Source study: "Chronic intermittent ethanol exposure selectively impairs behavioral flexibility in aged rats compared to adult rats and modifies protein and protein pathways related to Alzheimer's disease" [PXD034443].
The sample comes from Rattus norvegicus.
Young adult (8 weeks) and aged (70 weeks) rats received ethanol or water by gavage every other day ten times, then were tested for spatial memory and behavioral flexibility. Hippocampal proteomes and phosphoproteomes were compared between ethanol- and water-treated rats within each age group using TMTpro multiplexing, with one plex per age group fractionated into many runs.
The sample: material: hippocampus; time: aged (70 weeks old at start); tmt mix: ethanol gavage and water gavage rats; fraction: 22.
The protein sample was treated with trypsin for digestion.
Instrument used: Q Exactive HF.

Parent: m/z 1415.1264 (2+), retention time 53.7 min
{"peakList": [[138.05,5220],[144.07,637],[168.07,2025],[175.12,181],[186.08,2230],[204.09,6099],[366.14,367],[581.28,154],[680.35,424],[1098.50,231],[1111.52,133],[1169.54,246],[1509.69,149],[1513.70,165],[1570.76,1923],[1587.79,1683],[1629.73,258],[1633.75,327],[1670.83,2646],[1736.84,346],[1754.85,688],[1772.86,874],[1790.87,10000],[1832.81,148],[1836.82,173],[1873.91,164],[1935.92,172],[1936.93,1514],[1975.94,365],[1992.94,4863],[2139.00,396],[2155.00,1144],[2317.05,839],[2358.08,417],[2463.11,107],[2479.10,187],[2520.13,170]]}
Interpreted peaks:
175.12: y1
581.28: y4
680.35: y5
1098.50: y9
1169.54: y10
138.05: HexNAc fragment
144.07: HexNAc fragment
168.07: HexNAc-2H2O
186.08: HexNAc-H2O
204.09: HexNAc
366.14: HexHexNAc
1587.79: Y0
1790.87: Y1
1936.93: Y1+Fuc
Peptide: [TMTpro]-N[Glycan:HexNAc3Hex3Fuc1]ATGMEVGWYR
Certainty: very likely
Mods: a TMTpro tag on the N-terminus and an N-glycan of composition HexNAc3Hex3Fuc1 on N1; Error: +0.1 ppm; Share of listed intensity explained: 65%; Bond coverage: 5 of 10; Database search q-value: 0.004; From protein: Myelin-oligodendrocyte glycoprotein (Mog, Q63345); Position in protein: 58-68